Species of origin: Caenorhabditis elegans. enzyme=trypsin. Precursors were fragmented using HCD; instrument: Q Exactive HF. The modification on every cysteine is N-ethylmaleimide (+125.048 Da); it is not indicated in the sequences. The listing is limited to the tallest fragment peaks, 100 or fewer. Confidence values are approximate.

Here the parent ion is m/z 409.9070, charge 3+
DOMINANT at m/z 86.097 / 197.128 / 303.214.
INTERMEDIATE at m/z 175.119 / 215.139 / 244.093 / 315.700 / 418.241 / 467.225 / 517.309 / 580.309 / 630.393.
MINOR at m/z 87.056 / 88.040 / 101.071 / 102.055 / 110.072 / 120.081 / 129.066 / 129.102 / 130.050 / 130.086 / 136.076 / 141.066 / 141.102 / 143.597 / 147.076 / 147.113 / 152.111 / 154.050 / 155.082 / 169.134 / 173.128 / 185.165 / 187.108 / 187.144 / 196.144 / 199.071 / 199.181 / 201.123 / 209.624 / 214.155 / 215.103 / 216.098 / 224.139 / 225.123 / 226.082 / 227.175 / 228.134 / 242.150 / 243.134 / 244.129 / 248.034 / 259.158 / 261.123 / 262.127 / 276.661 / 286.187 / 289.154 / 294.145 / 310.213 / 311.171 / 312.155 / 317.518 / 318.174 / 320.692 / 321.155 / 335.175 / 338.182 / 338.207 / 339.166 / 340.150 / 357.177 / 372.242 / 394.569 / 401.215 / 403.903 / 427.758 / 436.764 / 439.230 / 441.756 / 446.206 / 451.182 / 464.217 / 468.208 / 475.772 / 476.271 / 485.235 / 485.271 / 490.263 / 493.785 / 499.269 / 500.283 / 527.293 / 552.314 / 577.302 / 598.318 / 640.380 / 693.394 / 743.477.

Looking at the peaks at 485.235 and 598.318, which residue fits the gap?
Spacing 113.083 -> leucine or isoleucine (L/I), residue mass 113.084.

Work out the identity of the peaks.
ion	m/z
immonium L/I	86.097
immonium N	87.056
immonium D	88.040
a_1	101.071
immonium E	102.055
y_2-NH3++	143.597
y_2++	152.111
y_1	175.119
int VD-CO	187.108
int II-CO	199.181
y_3++	209.624
a_2	214.155
int VD	215.103
int EI-CO	215.139
int NE-CO	216.098
b_2-H2O	224.139
b_2-NH3	225.123
int NE-H2O	226.082
int II	227.175
int LN	228.134
b_2	242.150
int EI	243.134
int NE	244.093
int DK	244.129
y_4++	259.158
y_2-NH3	286.187
y_2	303.214
y_5++	315.700
b_3-H2O	338.182
b_3-NH3	339.166
int LNE	357.177
y_6++	372.242
y_3-NH3	401.215
precursor-H2O+++	403.903
y_3	418.241
y_7-H2O++	427.758
y_7++	436.764
b_4-H2O	467.225
b_4-NH3	468.208
b_4	485.235
y_8-NH3++	485.271
y_8++	493.785
y_4-NH3	500.283
y_4	517.309
b_5-H2O	580.309
b_5	598.318
y_5	630.393
b_6-H2O	693.394
y_6	743.477

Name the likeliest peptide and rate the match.
QLNEIIVDKR
Confidence: high